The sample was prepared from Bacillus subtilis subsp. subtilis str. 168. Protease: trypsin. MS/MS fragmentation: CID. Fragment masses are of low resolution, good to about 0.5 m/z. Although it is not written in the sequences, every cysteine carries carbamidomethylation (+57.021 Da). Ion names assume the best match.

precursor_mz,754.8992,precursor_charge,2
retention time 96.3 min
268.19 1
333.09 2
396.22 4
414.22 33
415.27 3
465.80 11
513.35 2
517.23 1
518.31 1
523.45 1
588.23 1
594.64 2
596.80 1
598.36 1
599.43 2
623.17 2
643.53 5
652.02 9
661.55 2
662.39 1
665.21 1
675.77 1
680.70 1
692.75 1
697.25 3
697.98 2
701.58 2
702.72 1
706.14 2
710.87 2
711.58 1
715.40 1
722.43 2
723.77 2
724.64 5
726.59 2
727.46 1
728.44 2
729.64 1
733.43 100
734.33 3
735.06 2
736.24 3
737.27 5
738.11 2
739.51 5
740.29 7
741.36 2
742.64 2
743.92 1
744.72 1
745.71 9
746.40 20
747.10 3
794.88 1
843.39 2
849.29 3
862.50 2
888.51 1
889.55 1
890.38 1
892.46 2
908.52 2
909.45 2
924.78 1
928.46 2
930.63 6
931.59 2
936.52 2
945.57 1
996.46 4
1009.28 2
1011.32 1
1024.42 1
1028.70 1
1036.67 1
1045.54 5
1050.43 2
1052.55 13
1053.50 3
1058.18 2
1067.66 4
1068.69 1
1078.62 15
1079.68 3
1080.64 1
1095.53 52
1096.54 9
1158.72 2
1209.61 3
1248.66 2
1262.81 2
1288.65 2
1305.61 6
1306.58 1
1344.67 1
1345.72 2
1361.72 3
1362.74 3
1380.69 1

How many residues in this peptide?
Residue count: 13.

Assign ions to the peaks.
414.22 is y4, 930.63 is y8, 465.80 is y8++, 1045.54 is y9 +D, 652.02 is y12++ +GSI, 849.29 is b7, 996.46 is b8 +F, 1095.53 is b9 +V, 1305.61 is b11 +PL, 1362.74 is b12 +G, 396.22 is y4-H2O, 1078.62 is b9-NH3, 1288.65 is b11-NH3, 745.71 is prec-H2O++, 415.27 is y4 iso1, 931.59 is y8 iso1, 1079.68 is b9-NH3 iso1, 1096.54 is b9 iso1, 1306.58 is b11 iso1

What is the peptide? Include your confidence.
[Carbamyl]-YGSIDNRFVPLGK
Match confidence: 90%

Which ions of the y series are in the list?
y4, y8, y9 and y12.

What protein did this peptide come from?
Uncharacterized zinc protease YmfH (ymfH, O31766), residues 44 to 56.